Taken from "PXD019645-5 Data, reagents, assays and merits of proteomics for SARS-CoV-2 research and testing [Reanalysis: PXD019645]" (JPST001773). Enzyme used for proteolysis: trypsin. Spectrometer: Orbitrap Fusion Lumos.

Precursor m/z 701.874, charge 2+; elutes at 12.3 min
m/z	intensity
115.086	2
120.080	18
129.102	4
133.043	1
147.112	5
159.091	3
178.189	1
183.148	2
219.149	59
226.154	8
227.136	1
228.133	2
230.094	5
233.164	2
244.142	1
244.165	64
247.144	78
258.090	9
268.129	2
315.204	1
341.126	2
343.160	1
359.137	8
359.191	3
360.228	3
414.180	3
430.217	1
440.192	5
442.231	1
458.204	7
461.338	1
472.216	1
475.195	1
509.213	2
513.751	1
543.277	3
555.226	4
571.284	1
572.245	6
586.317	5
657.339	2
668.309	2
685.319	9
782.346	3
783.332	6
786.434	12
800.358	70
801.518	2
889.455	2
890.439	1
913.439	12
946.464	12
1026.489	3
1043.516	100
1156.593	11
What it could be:
#1 VFLPC(cam)TVNLDPK, probability 0.99
Modifications: carbamidomethylation on C5; Intensity explained: 75%; Bonds covered: 8 of 11; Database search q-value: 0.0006; Neutral mass: 1401.733 Da; Order taken from the database: V1-F2, T6-V7, N8-L9
Annotated peaks: y(1) at 147.11, y(2) at 244.17, y(3) at 359.19, y(5) at 586.32, y(7) at 786.43, y(8) at 946.46, y(9) at 1043.52, y(10) at 1156.59, b(2) at 247.14, b(3) at 360.23, y(1)-H2O at 129.10, y(2)-H2O at 226.15, y(2)-NH3 at 227.14, y(9)-NH3 at 1026.49, y(9)-NH3++ at 513.75, a(2) at 219.15, int. NL at 228.13, int. PC(cam)-CO at 230.09, int. PC(cam) at 258.09, int. PC(cam)T-H2O at 341.13, int. NLD at 343.16, int. PC(cam)T at 359.14, int. VNLD at 442.23, int. PC(cam)TV at 458.20, int. C(cam)TVN at 475.20, int. PC(cam)TVN at 572.25, imm. F at 120.08, imm. C(cam) at 133.04